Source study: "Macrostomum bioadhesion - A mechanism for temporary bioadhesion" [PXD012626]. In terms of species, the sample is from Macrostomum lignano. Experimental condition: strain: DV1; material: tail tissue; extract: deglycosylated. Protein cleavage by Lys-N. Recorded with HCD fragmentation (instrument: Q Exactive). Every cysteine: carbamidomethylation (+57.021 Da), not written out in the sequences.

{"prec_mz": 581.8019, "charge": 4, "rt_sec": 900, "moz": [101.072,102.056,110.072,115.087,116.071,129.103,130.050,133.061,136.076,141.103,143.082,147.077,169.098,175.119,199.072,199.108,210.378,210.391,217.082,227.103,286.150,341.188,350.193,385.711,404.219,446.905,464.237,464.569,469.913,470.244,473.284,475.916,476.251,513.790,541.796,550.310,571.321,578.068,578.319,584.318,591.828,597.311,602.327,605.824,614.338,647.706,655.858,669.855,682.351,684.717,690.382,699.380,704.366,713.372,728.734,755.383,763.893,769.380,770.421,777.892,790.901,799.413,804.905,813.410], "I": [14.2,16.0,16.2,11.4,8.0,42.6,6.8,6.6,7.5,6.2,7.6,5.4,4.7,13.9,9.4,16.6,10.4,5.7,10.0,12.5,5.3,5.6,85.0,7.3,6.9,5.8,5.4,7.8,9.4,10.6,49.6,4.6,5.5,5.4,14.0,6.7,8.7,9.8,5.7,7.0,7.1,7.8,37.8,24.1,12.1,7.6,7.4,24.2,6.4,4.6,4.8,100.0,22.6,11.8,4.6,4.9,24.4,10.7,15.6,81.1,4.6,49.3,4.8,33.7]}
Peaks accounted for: 699.380 y6, 350.193 y6^2, 777.892 b12^2, 473.284 y4, 602.327 y5, 813.410 b13^2, 669.855 b10^2, 605.824 b9^2, 704.366 b11-H2O^2, 199.108 internal-PE-CO, 102.056 Imm-E, 770.421 y7, 101.072 Imm-Q, 541.796 b8^2, 227.103 internal-PE, 713.372 b11^2, 769.380 b12-NH3^2, 217.082 internal-SE, 199.072 internal-SE-H2O, 597.311 b9-NH3^2, 385.711 y7^2, 584.318 y5-H2O, 404.219 b9^3, 130.050 y1-NH3, 682.351 y6-NH3, 141.103 internal-AP-CO, 446.905 b10^3, 476.251 b11^3 iso1, 147.077 y1, 286.150 y2-NH3, 169.098 internal-AP, 475.916 b11^3
Candidates:
- KERRQQQQQQSEAPEGIRQ (almost certain, 99%)
PTMs: none; Theoretical neutral mass: 2323.1741 Da; Precursor mass error: +1.9 ppm; Share of listed intensity explained: 66%; Bonds covered: 9 of 18